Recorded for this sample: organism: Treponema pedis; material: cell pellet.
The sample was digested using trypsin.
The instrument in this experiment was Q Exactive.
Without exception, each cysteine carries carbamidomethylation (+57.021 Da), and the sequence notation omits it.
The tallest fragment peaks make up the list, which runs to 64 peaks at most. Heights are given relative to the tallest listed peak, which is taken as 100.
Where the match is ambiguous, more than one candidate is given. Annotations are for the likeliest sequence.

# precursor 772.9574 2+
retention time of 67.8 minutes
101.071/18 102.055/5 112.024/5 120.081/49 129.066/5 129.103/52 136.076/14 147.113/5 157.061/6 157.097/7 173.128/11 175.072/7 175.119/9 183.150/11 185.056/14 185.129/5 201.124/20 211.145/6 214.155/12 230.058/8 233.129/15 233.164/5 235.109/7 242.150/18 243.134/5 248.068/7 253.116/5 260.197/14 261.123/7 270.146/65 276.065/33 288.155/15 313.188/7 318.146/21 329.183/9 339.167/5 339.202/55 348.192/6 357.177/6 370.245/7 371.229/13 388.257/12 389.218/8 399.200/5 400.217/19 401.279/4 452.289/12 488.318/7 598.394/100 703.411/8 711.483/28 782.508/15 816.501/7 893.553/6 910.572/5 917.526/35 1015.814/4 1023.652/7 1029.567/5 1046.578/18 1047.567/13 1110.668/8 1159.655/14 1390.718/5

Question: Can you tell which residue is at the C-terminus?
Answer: Lysine, i.e. K.

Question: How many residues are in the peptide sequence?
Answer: It has 14 residues.

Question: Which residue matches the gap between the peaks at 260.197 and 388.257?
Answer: Gap of 128.060 observed, consistent with residue mass 128.059 for glutamine (Q).

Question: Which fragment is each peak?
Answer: 147.11 (y1), 260.20 (y2), 388.26 (y3), 598.39 (y5), 711.48 (y6), 782.51 (y7), 910.57 (y8), 1023.65 (y9), 175.07 (b2), 288.16 (b3), 129.10 (y1-H2O), 370.25 (y3-H2O), 371.23 (y3-NH3), 893.55 (y8-NH3), 157.06 (b2-H2O), 270.15 (b3-H2O), 313.19 (internal LQA), 329.18 (internal SLQ), 339.20 (internal PLQ), 348.19 (internal SLF), 400.22 (internal SLQA), 452.29 (internal LPLQ), 101.07 (imm. Q), 120.08 (imm. F)

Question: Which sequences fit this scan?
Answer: SSLFSLQALPLQLK
Match confidence: high

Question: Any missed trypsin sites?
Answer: The peptide contains none.

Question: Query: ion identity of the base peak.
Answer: m/z 598.394 corresponds to y5, i.e. the last 5 residues (PLQLK), charge 1+.

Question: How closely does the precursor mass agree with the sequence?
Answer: m/z calculated: 772.9560. Resulting error: +1.9 ppm.